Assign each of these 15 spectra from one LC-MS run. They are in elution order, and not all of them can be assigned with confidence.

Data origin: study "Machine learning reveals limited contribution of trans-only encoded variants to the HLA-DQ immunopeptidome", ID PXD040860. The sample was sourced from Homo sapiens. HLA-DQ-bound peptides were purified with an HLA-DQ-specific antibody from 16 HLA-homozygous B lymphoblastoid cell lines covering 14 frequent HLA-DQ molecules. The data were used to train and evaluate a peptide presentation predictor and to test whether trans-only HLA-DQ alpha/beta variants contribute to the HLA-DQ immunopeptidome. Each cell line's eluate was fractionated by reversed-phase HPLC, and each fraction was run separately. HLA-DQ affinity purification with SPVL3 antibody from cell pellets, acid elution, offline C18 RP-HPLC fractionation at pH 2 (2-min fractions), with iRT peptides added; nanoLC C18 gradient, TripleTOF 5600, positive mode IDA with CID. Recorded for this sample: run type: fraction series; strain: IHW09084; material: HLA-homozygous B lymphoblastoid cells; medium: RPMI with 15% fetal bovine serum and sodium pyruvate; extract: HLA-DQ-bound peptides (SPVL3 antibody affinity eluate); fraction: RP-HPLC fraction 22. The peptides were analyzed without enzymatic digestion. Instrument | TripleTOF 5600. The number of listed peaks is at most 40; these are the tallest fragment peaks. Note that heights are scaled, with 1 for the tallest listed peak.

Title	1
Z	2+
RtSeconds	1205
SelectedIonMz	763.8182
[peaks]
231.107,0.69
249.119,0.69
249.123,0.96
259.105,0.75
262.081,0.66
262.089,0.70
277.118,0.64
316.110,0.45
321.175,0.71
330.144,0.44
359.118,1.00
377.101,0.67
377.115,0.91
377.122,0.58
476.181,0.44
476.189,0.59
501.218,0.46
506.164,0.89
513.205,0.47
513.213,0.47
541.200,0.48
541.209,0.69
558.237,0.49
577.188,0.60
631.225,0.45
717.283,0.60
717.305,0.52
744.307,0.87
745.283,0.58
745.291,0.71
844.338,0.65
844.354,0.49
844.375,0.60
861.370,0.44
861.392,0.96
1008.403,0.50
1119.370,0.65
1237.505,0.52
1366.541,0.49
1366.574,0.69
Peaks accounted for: a(2) at 249.123, b(2)-18 at 259.105, b(2) at 277.118, b(3)-18 at 330.144, NDE internal at 359.118, M[Oxidation]ND internal at 377.115, VM[Oxidation]ND internal at 476.181, b(5)-18 at 501.218, b(6)-18 at 558.237, b(7)-18 at 744.307, b(7)-17 at 745.291, b(8)-17 at 844.354, b(8) at 861.392, y(9) at 1008.403, b(11) at 1237.505, b(12) at 1366.541
Peptide call: EFANGGWVM[Oxidation]NDEAA, 0.90
Formula: C65H91N17O24S; Protein: Lysosomal alpha-mannosidase (MAN2B1, O00754); Position in protein: 149-162; Residues the ladder does not order: E1-F2, A3-G5, G6-V8, M9-D11

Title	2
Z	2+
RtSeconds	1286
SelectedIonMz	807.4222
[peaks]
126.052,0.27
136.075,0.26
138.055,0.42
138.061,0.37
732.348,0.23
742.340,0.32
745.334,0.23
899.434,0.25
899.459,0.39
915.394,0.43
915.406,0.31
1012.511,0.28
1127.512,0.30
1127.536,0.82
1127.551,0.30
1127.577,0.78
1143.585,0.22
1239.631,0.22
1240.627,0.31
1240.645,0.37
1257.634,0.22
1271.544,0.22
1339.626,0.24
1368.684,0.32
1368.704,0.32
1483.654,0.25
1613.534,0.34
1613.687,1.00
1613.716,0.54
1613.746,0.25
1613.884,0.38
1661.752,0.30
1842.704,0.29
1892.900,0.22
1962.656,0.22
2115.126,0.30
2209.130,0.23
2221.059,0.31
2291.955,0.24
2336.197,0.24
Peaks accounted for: imm(Y) at 136.075, b(7) at 899.434, b(8) at 1012.511, b(9) at 1127.551, b(10) at 1240.627, b(11) at 1368.684
Peptide call: IVHYRDDLDLQNL, 0.85
Formula: C71H112N20O23; Protein: Tetraspanin-33 (TSPAN33, Q86UF1); Position in protein: 134-146; Residues the ladder does not order: I1-D7, N12-L13

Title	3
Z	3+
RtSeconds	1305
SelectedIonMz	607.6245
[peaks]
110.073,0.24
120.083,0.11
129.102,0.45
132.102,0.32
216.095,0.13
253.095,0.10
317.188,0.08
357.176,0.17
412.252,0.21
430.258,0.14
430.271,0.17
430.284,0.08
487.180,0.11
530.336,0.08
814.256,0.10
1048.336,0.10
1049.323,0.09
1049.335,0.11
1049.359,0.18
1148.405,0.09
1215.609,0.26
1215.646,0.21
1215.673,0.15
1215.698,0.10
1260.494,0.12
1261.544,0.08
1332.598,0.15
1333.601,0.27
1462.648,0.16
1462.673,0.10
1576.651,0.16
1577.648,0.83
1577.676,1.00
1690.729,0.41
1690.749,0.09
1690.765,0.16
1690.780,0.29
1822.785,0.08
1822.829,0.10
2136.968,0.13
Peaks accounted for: imm(H) at 110.073, imm(F) at 120.083, y(1) at 132.102, b(3) at 317.188, b(4)-18 at 412.252, b(4) at 430.271, b(12) at 1332.598, b(14) at 1576.651
Peptide call: STKLVSFHDDSDEDLL, 0.90
Formula: C78H121N19O31; Protein: Cation-independent mannose-6-phosphate receptor (IGF2R, P11717); Position in protein: 2474-2489; Residues the ladder does not order: S1-K3, V5-D12, E13-D14

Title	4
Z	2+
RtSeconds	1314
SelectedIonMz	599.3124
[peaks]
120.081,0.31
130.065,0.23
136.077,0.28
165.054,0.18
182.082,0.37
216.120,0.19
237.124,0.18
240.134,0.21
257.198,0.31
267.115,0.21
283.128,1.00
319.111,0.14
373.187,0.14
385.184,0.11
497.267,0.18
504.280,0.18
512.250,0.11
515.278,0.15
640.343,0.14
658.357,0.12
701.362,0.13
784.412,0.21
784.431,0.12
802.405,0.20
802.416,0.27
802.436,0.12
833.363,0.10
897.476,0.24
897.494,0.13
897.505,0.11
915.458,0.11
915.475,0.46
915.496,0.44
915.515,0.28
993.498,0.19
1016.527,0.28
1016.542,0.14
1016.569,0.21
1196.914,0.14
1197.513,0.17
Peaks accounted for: imm(Y) at 136.077, y(1) at 182.082, b(3)-18 at 240.134, y(2) at 283.128, y(4) at 497.267, b(5) at 515.278, b(6) at 701.362, b(7)-18 at 784.412, b(7) at 802.405, b(8)-18 at 897.476, b(8) at 915.496, b(9) at 1016.542
Peptide call: ASVKEWTITY, 0.95
Formula: C56H84N12O17; Protein: WD repeat-containing protein 1 (WDR1, O75083); Position in protein: 597-606; Residues the ladder does not order: A1-E5

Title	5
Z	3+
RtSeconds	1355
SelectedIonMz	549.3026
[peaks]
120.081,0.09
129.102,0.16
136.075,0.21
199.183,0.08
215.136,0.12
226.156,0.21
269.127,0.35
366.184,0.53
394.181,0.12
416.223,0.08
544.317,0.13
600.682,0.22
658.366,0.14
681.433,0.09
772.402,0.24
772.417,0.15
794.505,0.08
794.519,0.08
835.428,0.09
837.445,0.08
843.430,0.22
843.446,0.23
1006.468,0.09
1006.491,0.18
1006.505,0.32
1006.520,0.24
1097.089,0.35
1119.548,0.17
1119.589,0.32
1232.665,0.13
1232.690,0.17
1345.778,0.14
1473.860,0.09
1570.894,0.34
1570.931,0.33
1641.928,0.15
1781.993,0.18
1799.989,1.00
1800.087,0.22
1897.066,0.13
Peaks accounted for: no assignments
Peptide call: no peptide assigned

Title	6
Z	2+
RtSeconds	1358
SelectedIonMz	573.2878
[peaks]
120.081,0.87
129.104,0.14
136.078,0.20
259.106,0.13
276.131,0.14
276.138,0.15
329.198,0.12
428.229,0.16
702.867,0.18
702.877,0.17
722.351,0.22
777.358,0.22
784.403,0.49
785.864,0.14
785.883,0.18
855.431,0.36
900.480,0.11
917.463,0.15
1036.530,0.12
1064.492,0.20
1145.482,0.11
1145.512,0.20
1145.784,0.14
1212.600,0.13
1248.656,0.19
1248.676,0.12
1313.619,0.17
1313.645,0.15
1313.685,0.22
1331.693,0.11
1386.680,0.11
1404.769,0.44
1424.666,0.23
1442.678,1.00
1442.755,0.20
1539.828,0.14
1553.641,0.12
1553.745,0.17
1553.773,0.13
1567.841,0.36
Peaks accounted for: no assignments
Peptide call: none found

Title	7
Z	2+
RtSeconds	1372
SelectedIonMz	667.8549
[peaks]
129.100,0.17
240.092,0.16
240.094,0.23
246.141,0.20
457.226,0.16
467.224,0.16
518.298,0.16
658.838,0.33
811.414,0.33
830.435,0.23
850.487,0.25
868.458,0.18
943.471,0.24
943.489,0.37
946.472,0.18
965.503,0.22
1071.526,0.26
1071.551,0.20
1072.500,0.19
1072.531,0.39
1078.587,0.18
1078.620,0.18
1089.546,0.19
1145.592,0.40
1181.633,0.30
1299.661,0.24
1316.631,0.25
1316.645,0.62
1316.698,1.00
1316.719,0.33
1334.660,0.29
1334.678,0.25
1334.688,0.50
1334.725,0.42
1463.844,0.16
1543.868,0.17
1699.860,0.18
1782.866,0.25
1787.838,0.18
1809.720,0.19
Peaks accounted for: b(2)-17 at 240.094, y(2) at 246.141, b(4)-18 at 467.224, KFLE internal at 518.298, p-18^2 at 658.838, b(8)-17 at 943.489, y(8) at 965.503, b(9)-18 at 1071.551, b(9)-17 at 1072.531, y(9) at 1078.587, b(9) at 1089.546, p at 1334.688
Peptide call: QQLDSKFLEQV, 0.75

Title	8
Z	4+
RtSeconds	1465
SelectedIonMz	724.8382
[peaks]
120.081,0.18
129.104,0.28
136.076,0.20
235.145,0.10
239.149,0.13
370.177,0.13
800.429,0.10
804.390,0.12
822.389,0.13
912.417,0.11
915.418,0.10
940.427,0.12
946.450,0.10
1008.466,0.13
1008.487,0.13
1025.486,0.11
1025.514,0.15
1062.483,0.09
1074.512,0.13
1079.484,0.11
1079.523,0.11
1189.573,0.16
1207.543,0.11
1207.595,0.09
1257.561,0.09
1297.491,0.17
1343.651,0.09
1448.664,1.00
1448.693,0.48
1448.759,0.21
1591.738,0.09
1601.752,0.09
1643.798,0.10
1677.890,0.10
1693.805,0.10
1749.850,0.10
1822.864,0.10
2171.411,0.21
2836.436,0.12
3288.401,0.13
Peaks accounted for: no assignments
Peptide call: no peptide assigned

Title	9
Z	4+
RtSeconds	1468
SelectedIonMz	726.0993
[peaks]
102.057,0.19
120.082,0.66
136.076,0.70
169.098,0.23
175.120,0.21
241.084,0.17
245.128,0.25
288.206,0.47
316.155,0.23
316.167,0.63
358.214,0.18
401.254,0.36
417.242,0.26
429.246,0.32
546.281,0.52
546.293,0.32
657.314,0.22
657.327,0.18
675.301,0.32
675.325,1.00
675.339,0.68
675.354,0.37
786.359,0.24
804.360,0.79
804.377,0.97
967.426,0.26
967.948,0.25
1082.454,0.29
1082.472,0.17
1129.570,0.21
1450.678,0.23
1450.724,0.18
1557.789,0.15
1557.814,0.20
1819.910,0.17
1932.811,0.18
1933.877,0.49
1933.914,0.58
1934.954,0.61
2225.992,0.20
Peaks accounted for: no assignments
Peptide call: none found

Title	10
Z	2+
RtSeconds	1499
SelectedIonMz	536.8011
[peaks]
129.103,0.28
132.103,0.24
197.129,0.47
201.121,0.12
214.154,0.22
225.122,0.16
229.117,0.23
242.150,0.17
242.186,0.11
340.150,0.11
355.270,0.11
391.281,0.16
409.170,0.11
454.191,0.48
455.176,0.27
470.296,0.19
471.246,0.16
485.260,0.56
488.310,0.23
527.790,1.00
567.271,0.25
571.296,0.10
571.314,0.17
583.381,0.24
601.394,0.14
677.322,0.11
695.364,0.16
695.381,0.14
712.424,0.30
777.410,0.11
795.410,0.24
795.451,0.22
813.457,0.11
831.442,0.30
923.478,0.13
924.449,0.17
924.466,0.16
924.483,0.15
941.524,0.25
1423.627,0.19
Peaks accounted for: y(1) at 132.103, a(2) at 214.154, b(2)-17 at 225.122, LD internal at 229.117, b(2) at 242.150, LK internal at 242.186, b(3)-17 at 340.150, b(4)-18 at 454.191, b(4)-17 at 455.176, y(4)-18 at 470.296, b(8)^2 at 471.246, y(4) at 488.310, p-18^2 at 527.790, b(5)-18 at 567.271, y(5)-18 at 583.381, y(5) at 601.394, b(6)-18 at 695.364, b(7)-17 at 795.410, y(7) at 831.442, b(8)-18 at 923.478, b(8)-17 at 924.466, b(8)-18+i at 924.483
Peptide call: QLDDLKVEL, 0.85
Formula: C47H81N11O17; Residues the ladder does not order: Q1-L2, K6-E8

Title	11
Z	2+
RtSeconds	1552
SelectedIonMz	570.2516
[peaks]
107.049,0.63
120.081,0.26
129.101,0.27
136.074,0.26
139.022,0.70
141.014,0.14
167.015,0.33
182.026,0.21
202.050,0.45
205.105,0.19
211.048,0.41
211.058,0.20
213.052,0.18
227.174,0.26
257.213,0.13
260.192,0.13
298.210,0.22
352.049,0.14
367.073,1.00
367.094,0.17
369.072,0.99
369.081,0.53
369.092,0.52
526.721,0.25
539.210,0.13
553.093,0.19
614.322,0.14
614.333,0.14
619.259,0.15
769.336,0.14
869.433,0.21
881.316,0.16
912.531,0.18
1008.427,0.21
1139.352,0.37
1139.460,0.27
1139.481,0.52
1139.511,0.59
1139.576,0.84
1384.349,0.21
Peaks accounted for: no assignments
Peptide call: none found

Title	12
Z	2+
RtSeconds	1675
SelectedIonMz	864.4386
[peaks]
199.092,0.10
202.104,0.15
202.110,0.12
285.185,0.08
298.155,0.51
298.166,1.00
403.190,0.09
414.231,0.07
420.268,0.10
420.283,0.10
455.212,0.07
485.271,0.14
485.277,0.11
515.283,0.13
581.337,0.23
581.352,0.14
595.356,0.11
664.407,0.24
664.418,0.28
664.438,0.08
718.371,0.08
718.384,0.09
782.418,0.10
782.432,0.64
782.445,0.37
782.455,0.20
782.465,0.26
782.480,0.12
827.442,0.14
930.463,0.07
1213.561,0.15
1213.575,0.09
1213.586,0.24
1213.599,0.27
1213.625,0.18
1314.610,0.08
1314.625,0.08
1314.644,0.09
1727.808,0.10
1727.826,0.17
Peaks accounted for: b(4) at 414.231, b(5) at 515.283, y(6) at 718.371, y(8) at 930.463, y(10) at 1213.586, y(11) at 1314.625
Peptide call: DGKITPWPDSRDLDL, 0.90
Formula: C76H118N20O26; Protein: Cannabinoid receptor 2 (CNR2, P34972); Position in protein: 343-357; Residues the ladder does not order: D1-I4, P6-W7, P8-D9, S10-L15

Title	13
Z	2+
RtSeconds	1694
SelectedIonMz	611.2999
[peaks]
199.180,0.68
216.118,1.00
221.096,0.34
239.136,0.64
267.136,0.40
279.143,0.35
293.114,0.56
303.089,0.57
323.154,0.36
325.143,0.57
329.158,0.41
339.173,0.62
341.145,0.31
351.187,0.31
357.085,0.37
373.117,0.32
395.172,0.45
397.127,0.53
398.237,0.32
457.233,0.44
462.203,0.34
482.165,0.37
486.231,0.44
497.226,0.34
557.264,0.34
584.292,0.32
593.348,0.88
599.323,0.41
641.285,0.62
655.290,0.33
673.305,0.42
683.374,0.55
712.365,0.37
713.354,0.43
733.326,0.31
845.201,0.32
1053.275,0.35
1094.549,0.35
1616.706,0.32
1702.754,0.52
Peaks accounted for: no assignments
Peptide call: unassigned

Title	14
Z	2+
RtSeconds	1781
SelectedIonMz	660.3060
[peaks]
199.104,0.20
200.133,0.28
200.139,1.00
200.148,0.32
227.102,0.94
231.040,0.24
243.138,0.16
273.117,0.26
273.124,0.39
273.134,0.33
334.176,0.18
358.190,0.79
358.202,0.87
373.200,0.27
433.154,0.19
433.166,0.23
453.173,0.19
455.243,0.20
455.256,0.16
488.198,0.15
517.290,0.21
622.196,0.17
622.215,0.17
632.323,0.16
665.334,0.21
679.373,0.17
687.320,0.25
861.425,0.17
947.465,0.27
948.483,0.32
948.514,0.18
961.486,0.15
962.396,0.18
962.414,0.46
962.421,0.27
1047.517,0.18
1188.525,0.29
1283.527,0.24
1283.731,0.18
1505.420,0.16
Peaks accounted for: no assignments
Peptide call: no confident match

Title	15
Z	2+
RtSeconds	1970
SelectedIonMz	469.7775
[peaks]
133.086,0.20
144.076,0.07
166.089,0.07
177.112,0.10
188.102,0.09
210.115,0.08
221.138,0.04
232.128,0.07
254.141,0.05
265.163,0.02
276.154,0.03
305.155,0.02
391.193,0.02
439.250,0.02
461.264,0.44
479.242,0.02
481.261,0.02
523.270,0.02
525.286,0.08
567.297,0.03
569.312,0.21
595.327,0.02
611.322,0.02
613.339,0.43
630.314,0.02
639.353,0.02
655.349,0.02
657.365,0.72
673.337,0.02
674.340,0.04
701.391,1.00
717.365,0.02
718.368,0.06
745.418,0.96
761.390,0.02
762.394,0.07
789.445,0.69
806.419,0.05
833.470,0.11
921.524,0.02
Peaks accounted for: no assignments
Peptide call: no confident match